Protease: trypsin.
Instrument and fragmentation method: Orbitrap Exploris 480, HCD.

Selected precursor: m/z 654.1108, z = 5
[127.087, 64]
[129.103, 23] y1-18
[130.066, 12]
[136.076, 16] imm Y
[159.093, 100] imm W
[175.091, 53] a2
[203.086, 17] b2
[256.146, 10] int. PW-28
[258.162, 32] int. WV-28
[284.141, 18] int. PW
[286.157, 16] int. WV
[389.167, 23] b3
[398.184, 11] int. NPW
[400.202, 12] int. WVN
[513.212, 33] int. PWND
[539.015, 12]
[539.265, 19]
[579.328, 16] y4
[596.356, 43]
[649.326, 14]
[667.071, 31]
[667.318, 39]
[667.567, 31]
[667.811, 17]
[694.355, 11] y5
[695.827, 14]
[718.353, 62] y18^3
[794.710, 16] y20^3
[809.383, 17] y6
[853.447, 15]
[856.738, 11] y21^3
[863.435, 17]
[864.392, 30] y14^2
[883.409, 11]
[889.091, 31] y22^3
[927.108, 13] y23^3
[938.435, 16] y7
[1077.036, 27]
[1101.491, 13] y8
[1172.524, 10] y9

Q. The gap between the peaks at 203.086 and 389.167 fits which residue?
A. Subtraction gives 186.081, which matches the residue mass of tryptophan (W) (186.079).

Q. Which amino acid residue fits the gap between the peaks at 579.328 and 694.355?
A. The residue mass of aspartate (D) is 115.027, which matches the gap of 115.027.

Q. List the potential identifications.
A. {"AMWVNPWNDPSIKPHSYAAYEDDFREK": "confident"}

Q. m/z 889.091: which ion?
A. The ion y22^3 gives the peak at m/z 889.091; it corresponds to the last 22 residues (PWNDPSIKPHSYAAYEDDFREK), charge 3+.

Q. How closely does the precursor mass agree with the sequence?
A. A theoretical m/z of 654.1058 puts the error at +7.6 ppm.

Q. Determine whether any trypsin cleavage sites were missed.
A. 1, C-terminal to R25.

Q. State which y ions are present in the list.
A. y4, y5, y6, y7, y8, y9, y14, y18, y20, y21, y22 and y23.